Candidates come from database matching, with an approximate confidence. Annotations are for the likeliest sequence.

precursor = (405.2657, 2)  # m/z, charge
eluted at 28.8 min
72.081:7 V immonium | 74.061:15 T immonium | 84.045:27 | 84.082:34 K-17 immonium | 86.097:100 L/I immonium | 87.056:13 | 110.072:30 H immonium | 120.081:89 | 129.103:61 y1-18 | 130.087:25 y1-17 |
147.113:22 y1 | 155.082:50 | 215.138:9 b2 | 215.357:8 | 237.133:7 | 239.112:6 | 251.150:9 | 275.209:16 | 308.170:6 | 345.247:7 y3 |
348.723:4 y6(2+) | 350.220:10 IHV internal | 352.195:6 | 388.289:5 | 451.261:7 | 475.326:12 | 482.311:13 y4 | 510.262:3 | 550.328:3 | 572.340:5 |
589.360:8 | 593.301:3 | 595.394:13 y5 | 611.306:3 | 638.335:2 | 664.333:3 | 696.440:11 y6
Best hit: LTIHVVK, 99%
Mods: none
Calculated monoisotopic mass: 808.5171 Da
Matched intensity: 56%
Bonds covered: 5 of 6
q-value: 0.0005
From protein: 60S ribosomal protein L34 (PF3D7_0710600, Q8IBY4)
Protein positions: 30-36
Species: Plasmodium falciparum
Measured neutral mass: 808.517 Da
Stretches of unproven order: none

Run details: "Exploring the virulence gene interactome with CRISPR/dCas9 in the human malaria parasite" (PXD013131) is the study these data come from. The material is from Plasmodium falciparum 3D7. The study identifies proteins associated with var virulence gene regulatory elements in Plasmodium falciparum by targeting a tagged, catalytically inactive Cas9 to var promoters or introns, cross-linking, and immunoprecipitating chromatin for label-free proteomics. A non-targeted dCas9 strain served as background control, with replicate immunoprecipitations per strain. Sample conditions: strain: 3D7. The proteins were cleaved with trypsin. Instrument = Q Exactive HF-X; fragmentation = HCD.